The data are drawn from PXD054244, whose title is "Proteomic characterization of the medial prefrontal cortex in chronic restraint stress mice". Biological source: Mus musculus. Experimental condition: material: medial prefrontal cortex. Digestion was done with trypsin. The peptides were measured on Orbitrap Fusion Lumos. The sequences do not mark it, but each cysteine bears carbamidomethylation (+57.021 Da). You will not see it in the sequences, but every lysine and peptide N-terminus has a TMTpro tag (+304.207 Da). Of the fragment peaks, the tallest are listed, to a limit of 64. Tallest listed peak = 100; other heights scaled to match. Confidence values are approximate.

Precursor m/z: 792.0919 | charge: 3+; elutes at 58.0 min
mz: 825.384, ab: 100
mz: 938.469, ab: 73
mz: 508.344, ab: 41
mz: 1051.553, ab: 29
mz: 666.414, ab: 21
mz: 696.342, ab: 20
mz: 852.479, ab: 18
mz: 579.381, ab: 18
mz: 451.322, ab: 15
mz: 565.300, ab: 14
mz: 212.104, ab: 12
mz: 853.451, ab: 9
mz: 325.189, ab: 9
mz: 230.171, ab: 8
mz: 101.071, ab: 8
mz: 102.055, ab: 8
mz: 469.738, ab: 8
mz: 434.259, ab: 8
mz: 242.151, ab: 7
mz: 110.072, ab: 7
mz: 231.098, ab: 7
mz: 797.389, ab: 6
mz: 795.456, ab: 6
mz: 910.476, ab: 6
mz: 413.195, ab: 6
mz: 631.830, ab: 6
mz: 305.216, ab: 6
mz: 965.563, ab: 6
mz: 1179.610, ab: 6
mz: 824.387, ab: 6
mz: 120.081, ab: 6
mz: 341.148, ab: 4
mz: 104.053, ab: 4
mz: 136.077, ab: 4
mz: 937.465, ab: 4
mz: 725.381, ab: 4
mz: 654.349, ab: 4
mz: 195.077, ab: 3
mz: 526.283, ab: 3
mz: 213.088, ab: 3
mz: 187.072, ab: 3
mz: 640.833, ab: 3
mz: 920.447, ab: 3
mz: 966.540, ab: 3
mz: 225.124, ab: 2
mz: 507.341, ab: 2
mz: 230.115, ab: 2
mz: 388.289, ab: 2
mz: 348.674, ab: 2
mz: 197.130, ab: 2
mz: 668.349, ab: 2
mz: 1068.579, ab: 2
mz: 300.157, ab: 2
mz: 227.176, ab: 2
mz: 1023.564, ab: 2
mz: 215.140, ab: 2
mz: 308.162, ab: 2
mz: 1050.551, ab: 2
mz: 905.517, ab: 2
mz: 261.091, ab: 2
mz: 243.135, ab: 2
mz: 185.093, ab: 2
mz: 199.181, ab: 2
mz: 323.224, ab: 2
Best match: EMMEILQTELGESAGK
ID confidence: very high, 99%
Other possibilities: none found
Modifications: only the fixed ones
Formula: C89[13C]14H174N20[15N]4O34S2
Intensity explained: 79%
Backbone bonds with an ion: 14 of 15
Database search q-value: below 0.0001
From protein: GRIP and coiled-coil domain-containing protein 2 (Gcc2, Q8CHG3)
Position in protein: 480-495
Organism: Mus musculus
Order not fixed by the main ion series: T8-E9
Matched peaks: {"b4": 825.384, "b5": 938.469, "y2": 508.344, "b6": 1051.553, "y4": 666.414, "b3": 696.342, "y6": 852.479, "y3": 579.381, "y1": 451.322, "b2": 565.300, "int. QT-18": 212.104, "immonium Q": 101.071, "immonium E": 102.055, "b1": 434.259, "int. LQ": 242.151, "int. TE": 231.098, "a4": 797.389, "y5": 795.456, "a5": 910.476, "tag ion": 305.216, "y7": 965.563, "b7": 1179.610, "immonium M": 104.053, "int. TE-18": 213.088, "int. GE": 187.072, "int. EI-18": 225.124, "int. QT": 230.115, "a3": 668.349, "int. ELG": 300.157, "int. IL": 227.176, "a6": 1023.564, "int. EI-28": 215.140, "int. ME": 261.091, "int. EI": 243.135, "int. IL-28": 199.181}